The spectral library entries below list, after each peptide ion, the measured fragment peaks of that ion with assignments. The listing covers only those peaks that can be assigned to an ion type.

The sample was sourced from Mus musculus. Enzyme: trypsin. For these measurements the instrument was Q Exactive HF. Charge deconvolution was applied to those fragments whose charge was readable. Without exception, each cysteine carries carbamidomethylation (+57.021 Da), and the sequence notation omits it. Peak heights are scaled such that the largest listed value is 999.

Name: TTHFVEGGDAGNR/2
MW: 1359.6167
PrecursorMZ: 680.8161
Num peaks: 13
110.072 879 immonium H
175.120 523 y1
322.152 234 b3-H2O
340.163 789 b3
417.221 616 y4
459.236 138 a4
487.231 275 b4
589.272 63 y6
646.293 405 y7
775.336 637 y8
874.404 942 y9
1021.474 999 y10
1158.532 860 y11
Estimated confidence: 0.99